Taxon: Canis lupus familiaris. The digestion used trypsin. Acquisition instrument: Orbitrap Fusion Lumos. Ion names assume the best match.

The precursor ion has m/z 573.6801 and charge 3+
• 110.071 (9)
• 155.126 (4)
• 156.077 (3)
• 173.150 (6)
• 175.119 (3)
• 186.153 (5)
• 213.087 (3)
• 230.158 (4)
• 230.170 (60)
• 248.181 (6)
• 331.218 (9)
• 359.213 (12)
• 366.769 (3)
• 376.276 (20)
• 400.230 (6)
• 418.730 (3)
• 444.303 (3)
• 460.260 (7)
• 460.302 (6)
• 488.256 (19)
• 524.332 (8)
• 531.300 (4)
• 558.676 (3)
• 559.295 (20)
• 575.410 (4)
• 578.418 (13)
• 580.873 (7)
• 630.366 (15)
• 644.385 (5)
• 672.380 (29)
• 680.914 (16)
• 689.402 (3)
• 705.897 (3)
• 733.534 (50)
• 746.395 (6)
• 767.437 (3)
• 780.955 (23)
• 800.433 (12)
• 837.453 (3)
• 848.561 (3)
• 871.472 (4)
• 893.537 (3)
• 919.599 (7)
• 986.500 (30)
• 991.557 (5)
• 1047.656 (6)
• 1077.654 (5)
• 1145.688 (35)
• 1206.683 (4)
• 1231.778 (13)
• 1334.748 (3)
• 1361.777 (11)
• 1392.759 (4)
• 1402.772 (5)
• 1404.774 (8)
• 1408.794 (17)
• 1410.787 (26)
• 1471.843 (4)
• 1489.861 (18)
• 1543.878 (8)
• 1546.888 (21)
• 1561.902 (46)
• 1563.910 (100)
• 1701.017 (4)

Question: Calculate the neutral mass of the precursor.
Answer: Computed: 1718.018 Da. Method: (m/z − 1.00728) × 3.

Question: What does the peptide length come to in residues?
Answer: Number of residues: 9.

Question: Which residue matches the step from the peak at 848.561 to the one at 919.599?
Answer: The step is 71.038; alanine (A) has residue mass 71.037 and matches it.

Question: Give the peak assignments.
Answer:
m/z 230.17: tag ion
m/z 331.22: a1
m/z 359.21: b1
m/z 376.28: y1
m/z 460.26: a2
m/z 460.30: y4(2+)
m/z 488.26: b2
m/z 524.33: y5(2+)
m/z 531.30: a3
m/z 559.30: b3
m/z 580.87: y6(2+)
m/z 644.39: a4
m/z 672.38: b4
m/z 680.91: y8(2+)
m/z 733.53: y2
m/z 800.43: b5
m/z 848.56: y3
m/z 871.47: b6
m/z 919.60: y4
m/z 986.50: b7
m/z 1047.66: y5
m/z 1231.78: y7

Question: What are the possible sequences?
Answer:
1) [TMT6plex]-EEALQADK[TMT6plex]K[TMT6plex] | 99%